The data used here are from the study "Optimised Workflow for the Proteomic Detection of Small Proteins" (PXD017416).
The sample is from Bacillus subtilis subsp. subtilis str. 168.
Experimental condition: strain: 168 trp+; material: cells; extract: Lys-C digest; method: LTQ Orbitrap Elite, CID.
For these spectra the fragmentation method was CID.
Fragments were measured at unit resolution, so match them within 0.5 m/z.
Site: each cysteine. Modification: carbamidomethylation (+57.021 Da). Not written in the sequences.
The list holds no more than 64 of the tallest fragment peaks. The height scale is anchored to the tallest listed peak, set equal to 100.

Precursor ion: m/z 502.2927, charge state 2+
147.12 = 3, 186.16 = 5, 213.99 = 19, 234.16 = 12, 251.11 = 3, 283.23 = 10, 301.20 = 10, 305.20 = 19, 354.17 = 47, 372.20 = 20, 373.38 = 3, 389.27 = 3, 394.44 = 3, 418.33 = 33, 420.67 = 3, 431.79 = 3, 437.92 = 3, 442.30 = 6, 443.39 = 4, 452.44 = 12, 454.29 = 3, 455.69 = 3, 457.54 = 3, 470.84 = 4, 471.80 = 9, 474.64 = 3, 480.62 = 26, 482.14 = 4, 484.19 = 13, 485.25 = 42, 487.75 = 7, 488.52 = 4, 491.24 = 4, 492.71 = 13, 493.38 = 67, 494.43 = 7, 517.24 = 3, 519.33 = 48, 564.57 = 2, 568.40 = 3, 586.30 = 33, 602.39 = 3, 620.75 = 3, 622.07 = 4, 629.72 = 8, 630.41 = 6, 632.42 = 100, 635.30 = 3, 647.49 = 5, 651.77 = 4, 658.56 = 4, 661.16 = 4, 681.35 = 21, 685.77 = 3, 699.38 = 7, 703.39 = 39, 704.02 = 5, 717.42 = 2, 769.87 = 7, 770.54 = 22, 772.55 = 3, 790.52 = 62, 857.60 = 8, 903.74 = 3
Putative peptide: AKTALTEAAK, 0.99
Formula: C43H78N12O15
Calculated monoisotopic mass: 1002.5710 Da
Precursor mass error: -0.1 ppm
Matched intensity: 55%
Backbone bonds with an ion: 5 of 9
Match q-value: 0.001
Protein's organism: Bacillus subtilis
Labelled peaks: 147.12: y1, 418.33: y4, 519.33: y5, 632.42: y6, 703.39: y7, 301.20: b3, 372.20: b4, 485.25: b5, 586.30: b6, 857.60: b9, 283.23: b3-H2O, 354.17: b4-H2O, 568.40: b6-H2O, 493.38: precursor-H2O 2+, 373.38: b4 isotope